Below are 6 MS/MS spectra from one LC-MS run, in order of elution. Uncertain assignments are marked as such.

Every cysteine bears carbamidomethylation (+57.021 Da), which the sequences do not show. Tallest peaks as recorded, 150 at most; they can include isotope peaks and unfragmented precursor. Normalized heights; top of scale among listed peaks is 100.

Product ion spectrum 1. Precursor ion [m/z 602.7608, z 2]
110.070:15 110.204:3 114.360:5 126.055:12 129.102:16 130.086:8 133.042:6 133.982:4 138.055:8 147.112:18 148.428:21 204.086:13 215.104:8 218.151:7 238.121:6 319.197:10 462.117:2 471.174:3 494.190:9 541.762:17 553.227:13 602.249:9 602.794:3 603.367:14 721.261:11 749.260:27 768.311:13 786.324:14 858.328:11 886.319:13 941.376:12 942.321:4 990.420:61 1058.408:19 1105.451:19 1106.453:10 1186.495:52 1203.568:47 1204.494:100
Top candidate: none found

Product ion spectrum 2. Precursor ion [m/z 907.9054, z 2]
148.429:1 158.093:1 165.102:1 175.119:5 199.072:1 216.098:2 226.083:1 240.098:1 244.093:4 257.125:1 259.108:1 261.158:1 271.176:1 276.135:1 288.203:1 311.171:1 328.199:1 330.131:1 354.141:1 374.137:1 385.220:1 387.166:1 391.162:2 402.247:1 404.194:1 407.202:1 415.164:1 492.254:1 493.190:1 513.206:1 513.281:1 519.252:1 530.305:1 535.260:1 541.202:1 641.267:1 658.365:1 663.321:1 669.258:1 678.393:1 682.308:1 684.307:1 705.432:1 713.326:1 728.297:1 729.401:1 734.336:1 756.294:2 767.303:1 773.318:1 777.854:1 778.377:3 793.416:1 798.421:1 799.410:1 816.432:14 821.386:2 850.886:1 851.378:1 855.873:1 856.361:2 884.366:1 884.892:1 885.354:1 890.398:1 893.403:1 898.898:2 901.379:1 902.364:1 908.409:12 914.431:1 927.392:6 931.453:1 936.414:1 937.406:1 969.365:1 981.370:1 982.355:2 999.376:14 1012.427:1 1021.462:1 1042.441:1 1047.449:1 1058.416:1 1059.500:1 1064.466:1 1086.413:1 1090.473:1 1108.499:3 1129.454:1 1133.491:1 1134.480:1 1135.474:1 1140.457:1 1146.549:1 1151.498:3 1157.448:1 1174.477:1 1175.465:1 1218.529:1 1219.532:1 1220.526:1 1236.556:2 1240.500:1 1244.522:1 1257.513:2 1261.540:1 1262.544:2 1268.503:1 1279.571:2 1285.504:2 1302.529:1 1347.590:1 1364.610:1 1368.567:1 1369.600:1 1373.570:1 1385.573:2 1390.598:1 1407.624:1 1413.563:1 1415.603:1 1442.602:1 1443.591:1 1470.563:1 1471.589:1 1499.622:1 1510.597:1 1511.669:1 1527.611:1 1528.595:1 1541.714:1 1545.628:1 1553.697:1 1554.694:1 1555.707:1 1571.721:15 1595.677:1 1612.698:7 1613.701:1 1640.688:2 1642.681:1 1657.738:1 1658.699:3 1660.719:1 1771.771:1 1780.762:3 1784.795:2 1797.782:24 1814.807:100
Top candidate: no reliable match

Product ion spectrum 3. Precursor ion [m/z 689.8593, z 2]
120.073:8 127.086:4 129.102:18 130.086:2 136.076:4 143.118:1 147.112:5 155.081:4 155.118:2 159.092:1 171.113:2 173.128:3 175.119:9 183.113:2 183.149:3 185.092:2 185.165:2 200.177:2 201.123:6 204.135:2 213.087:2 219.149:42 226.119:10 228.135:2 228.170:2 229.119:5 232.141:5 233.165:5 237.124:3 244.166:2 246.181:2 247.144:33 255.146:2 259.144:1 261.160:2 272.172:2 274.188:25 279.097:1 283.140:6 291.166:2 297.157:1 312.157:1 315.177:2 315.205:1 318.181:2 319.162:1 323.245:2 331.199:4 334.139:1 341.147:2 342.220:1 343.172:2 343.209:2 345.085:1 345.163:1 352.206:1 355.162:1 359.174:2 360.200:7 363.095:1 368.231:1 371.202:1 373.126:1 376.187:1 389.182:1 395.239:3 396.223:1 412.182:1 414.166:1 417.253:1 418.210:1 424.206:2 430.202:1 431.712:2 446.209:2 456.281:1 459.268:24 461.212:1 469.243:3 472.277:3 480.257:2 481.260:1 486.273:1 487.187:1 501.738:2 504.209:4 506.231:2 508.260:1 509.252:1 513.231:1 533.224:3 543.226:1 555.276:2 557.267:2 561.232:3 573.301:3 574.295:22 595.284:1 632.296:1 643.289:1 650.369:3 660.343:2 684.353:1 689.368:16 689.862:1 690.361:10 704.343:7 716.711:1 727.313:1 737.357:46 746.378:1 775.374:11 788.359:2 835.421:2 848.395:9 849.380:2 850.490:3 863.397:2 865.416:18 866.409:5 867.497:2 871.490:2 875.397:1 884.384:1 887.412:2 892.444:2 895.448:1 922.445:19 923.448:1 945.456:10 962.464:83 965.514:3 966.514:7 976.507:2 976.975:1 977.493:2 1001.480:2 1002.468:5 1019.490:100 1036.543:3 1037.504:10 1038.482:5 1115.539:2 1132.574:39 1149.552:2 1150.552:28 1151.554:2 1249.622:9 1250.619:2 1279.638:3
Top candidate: VFLGPQYDVQGR 0.99
Annotated peaks: 127.086 -> internal GP-CO | 136.076 -> imm. Y | 143.118 -> internal LG-CO | 155.081 -> internal GP | 171.113 -> internal LG | 175.119 -> y_1 | 219.149 -> a_2 | 226.119 -> internal PQ | 228.135 -> internal VQ | 232.141 -> y_2 | 233.165 -> internal FL-CO | 247.144 -> b_2 | 261.160 -> internal FL | 279.097 -> internal YD | 283.140 -> internal GPQ | 318.181 -> internal FLG | 342.220 -> b_3-H2O | 343.172 -> y_3-NH3 | 360.200 -> y_3 | 389.182 -> internal PQY | 396.223 -> internal LGPQ | 417.253 -> b_4 | 424.206 -> y_7-H2O++ | 459.268 -> y_4 | 501.738 -> y_9-NH3++ | 504.209 -> internal PQYD | 557.267 -> y_5-NH3 | 574.295 -> y_5 | 689.862 -> prec++ | 737.357 -> y_6 | 848.395 -> y_7-NH3 | 865.416 -> y_7 | 962.464 -> y_8 | 1001.480 -> y_9-H2O | 1002.468 -> y_9-NH3 | 1019.490 -> y_9 | 1115.539 -> y_10-NH3 | 1132.574 -> y_10 | 1279.638 -> y_11

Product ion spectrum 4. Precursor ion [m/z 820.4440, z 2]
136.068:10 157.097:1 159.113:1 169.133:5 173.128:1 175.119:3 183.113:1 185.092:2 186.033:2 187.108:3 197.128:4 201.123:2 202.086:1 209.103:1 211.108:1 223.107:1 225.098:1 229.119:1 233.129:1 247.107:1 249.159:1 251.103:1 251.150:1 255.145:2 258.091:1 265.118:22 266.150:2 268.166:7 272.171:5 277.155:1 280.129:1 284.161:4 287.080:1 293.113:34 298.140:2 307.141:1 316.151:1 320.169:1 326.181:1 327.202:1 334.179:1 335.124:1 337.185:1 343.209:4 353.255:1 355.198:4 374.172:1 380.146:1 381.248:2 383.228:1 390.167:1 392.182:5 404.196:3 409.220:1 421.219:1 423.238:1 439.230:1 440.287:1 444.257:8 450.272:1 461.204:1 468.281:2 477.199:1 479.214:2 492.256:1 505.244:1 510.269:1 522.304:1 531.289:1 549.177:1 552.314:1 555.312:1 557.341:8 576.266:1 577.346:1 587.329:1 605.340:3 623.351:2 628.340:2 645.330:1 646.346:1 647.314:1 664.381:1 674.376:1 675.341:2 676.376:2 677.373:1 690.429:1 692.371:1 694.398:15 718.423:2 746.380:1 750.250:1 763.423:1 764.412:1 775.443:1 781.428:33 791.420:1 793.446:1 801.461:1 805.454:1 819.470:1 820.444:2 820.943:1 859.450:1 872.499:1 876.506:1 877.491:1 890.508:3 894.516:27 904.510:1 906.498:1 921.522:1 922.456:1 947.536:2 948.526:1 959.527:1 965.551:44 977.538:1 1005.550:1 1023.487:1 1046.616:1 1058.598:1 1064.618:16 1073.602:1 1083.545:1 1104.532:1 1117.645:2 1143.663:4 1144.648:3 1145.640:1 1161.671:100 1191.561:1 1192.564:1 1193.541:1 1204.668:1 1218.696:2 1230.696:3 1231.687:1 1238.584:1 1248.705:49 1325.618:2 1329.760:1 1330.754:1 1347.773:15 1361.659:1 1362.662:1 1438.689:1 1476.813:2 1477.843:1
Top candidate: not identified

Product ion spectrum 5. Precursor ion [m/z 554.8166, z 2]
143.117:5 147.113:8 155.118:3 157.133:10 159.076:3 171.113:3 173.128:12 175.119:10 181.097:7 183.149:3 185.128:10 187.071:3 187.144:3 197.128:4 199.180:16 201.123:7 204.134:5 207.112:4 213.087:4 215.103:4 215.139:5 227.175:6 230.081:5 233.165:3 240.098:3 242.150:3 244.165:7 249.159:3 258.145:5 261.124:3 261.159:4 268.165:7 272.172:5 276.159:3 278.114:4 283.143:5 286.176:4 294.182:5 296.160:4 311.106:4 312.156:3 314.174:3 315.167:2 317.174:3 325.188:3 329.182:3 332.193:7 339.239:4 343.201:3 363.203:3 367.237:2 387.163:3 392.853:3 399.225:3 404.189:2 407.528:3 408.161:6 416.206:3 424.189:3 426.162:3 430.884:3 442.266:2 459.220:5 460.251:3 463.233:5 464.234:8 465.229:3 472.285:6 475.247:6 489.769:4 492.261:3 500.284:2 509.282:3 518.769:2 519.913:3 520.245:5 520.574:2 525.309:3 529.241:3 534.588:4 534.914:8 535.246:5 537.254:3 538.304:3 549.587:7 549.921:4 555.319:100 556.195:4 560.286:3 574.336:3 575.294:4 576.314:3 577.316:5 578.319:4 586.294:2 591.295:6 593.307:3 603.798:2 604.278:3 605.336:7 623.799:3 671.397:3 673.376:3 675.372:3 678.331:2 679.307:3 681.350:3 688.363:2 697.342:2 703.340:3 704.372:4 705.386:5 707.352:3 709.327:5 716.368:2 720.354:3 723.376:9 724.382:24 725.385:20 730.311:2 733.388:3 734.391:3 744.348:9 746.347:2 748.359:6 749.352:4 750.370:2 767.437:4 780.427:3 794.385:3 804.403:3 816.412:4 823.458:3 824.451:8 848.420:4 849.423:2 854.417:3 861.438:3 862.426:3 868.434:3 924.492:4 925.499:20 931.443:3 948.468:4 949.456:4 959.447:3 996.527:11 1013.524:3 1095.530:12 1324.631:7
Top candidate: LATVFLMQGK picked at isotope +1 0.90
Annotated peaks: 147.113 -> y_1 | 157.133 -> a_2 | 185.128 -> b_2 | 204.134 -> y_2 | 268.165 -> b_3-H2O | 286.176 -> b_3 | 315.167 -> y_3-NH3 | 332.193 -> y_3 | 367.237 -> b_4-H2O | 463.233 -> y_4 | 576.314 -> y_5 | 577.316 -> y_5 13C | 578.319 -> y_5 13C2

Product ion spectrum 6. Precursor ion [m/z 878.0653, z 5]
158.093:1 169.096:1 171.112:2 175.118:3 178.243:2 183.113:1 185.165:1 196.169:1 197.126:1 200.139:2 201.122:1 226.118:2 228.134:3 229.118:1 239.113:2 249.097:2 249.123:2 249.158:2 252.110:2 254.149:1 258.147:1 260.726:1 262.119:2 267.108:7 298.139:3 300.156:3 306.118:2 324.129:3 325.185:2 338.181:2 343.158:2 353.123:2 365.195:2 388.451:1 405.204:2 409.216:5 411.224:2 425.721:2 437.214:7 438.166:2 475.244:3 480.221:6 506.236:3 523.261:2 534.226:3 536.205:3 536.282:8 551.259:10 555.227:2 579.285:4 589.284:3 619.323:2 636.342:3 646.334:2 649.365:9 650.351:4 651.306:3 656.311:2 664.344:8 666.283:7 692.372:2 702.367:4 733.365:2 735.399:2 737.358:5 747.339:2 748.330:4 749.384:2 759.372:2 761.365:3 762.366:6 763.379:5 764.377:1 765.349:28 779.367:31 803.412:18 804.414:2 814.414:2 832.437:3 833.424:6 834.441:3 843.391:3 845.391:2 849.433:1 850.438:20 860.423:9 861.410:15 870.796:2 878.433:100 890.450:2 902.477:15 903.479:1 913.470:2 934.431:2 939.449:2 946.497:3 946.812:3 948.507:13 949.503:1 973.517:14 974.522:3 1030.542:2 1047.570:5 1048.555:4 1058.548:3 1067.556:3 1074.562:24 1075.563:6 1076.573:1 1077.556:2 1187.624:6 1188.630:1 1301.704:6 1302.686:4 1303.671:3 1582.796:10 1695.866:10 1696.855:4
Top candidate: HEGIVILADVPGHEDLIKPAELFNLDTFNITAVTLNHYR picked at isotope +1 0.98
Annotated peaks: 158.093 -> y_1-NH3 | 175.118 -> y_1 | 239.113 -> a_2 | 249.097 -> b_2-H2O | 254.149 -> internal VPG | 267.108 -> b_2 | 298.139 -> internal PAE | 300.156 -> internal EGI | 306.118 -> b_3-H2O | 324.129 -> b_3 | 325.185 -> b_6++ | 338.181 -> y_2 | 343.158 -> internal NLD | 365.195 -> internal LNH | 409.216 -> a_4 | 411.224 -> internal PAEL | 437.214 -> b_4 | 475.244 -> y_3 | 536.205 -> internal PGHED | 536.282 -> b_5 | 589.284 -> y_4 | 649.365 -> b_6 | 702.367 -> y_5 | 803.412 -> y_6 | 804.414 -> y_6 13C | 902.477 -> y_7 | 903.479 -> y_7 13C | 946.497 -> y_16++ | 948.507 -> b_9 | 949.503 -> b_9 13C | 973.517 -> y_8 | 974.522 -> y_8 13C | 1047.570 -> b_10 | 1067.556 -> y_18-H2O++ | 1074.562 -> y_9 | 1075.563 -> y_9 13C | 1076.573 -> y_9 13C2 | 1301.704 -> y_11 | 1582.796 -> b_15 | 1695.866 -> b_16

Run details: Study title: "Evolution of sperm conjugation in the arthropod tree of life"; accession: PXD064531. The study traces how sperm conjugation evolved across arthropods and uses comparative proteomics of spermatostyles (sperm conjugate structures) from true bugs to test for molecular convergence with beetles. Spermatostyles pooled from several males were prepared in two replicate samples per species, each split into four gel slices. Experimental condition: organism: Cuerna striata; material: spermatostyles (pooled from several males); extract: SDS-PAGE gel slice, in-gel tryptic digest; fraction: gel slice 3. The proteins were cleaved with trypsin. MS used: Orbitrap Fusion Lumos.